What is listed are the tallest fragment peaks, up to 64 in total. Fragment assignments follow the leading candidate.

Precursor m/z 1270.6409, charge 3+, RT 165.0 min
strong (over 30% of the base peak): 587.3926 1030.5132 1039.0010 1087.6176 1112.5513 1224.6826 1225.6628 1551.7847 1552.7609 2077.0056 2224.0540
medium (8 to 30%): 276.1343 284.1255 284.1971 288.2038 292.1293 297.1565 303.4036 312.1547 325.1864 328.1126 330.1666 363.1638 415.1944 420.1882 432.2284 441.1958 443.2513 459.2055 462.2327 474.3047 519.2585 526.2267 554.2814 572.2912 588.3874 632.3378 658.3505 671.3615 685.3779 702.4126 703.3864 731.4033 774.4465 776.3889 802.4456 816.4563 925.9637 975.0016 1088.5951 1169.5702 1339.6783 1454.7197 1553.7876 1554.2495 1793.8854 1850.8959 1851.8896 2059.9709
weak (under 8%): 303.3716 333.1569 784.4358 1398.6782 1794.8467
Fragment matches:
288.2038,y2
474.3047,y4
587.3926,y5
702.4126,y6
816.4563,y7
1087.6176,y10
1224.6826,y11
1339.6783,y12
1454.7197,y13
1551.7847,y14
776.3889,y14(2+)
1793.8854,y17
1850.8959,y18
925.9637,y18(2+)
2077.0056,y20
1039.0010,y20(2+)
2224.0540,y21
1112.5513,y21(2+)
1553.7876,y29(2+)
284.1971,b3
703.3864,b7
802.4456,b8
1554.2495,b30(2+)
2059.9709,y20-17
685.3779,b7-18
784.4358,b8-18
774.4465,a8
276.1343,int(FQ)
284.1255,int(PEG)
292.1293,int(SGF)
312.1547,int(DTL-18)
328.1126,int(PDD)
330.1666,int(DTL)
333.1569,int(GFQ)
420.1882,int(SGFQ)
443.2513,int(DTLL)
459.2055,int(LEDT)
526.2267,int(PEGGGQ)
1851.8896,y18 isotope
Candidates:
1. AVLSGFQVVLEDTLLFPEGGGQPDDHGTINDISVLR at M+1 (about even)
Neutral mass: 3808.901 Da (M+1 peak)

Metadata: The biological source of the sample is Felis catus. The sample: material: brain tissue; health: healthy. Digestion was done with trypsin. These are HCD spectra acquired on Q Exactive HF.